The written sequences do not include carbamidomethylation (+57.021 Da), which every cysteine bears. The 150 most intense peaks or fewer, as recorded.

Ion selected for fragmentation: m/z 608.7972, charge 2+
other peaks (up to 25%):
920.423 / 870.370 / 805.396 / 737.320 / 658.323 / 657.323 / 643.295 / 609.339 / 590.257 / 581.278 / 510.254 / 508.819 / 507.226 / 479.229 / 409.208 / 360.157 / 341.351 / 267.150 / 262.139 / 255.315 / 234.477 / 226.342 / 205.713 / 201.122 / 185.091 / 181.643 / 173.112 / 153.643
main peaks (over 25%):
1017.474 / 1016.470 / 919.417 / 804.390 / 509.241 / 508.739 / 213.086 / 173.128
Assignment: SLPDFFTFDK
Conf.: 99%
PTMs: none
Chemical formula: C59H81N11O17
Theoretical neutral mass: 1215.5812 Da
Mass error: -1.1 ppm
Share of listed intensity explained: 84%
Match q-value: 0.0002
Protein: Transketolase 1 (TKL1, P23254)
Protein positions: 587-596
Observed mass: 1215.580 Da
Marked peaks: 173.128 a2; 185.091 int PD-28; 201.122 b2; 213.086 int PD; 262.139 y2; 360.157 int PDF; 409.208 y3; 507.226 int PDFF; 508.739 y8(2+); 509.241 y8(2+) isotope; 510.254 y4; 657.323 y5; 658.323 y5 isotope; 804.390 y6; 805.396 y6 isotope; 919.417 y7; 920.423 y7 isotope; 1016.470 y8; 1017.474 y8 isotope

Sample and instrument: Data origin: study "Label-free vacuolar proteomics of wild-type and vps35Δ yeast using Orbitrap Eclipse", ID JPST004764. The origin of the sample is Saccharomyces cerevisiae. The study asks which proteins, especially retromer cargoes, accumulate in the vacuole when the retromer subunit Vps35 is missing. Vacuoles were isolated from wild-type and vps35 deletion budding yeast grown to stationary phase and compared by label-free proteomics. The sample: strain: BY4741; material: isolated vacuoles; genotype: wild type; time: stationary phase. Enzyme used for proteolysis: trypsin. Fragmentation: HCD; instrument: Orbitrap Eclipse.